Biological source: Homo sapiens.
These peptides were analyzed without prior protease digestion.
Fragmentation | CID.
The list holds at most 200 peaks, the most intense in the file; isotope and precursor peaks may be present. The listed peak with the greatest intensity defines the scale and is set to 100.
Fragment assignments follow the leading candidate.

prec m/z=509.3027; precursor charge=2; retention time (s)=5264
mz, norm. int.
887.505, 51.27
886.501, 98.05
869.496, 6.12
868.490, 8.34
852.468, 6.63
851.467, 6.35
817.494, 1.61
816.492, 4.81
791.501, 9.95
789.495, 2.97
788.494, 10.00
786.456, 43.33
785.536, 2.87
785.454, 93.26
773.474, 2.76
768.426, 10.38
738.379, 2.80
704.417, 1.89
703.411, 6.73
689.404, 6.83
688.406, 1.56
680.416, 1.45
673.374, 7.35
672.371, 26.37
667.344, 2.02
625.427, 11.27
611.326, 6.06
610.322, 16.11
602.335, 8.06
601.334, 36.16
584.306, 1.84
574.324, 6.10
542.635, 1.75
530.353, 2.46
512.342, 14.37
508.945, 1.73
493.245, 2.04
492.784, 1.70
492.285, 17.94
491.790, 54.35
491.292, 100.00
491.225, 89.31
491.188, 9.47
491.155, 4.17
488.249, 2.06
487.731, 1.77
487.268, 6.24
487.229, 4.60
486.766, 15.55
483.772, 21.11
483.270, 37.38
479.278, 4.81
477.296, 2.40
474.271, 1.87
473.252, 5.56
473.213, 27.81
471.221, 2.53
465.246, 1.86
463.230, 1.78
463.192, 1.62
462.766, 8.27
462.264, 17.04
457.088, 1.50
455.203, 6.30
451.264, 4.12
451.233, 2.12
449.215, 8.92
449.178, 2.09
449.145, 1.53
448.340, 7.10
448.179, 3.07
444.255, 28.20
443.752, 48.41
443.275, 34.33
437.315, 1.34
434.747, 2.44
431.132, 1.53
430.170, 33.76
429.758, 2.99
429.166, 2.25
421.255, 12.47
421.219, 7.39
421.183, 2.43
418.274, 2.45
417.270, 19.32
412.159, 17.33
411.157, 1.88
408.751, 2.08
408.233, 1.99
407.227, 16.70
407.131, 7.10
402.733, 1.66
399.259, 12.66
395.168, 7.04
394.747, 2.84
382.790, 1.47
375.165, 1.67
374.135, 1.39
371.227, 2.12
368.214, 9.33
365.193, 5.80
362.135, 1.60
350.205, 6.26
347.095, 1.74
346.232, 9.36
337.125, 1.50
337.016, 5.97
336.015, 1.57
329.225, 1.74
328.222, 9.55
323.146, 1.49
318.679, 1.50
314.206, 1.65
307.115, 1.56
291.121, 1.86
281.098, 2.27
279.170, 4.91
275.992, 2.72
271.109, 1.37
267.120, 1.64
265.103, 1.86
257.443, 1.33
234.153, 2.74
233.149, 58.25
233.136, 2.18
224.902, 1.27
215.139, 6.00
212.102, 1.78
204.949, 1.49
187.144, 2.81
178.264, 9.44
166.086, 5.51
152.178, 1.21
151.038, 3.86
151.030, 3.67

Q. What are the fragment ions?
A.
  212.102 b2
  215.139 y2-18
  233.149 y2
  234.153 y2 M+1
  328.222 y3-18
  329.225 y3-18 M+1
  346.232 y3
  375.165 b3
  399.259 y4-18
  417.270 y4
  418.274 y4 M+1
  471.221 b4-17
  488.249 b4
  512.342 y5-18
  530.353 y5
  584.306 b5-17
  601.334 b5
  602.335 b5 M+1
  625.427 y6-18
  672.371 b6
  673.374 b6 M+1
  768.426 b7-17
  785.454 b7
  786.456 b7 M+1
  788.494 y7-18
  789.495 y7-18 M+1
  868.490 b8-18
  869.496 b8-18 M+1
  886.501 b8
  887.505 b8 M+1

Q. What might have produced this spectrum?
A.
- NPYLLALTI	0.99

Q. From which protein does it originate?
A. Putative lipid scramblase CLPTM1 (CLPTM1, O96005), residues 353 to 361.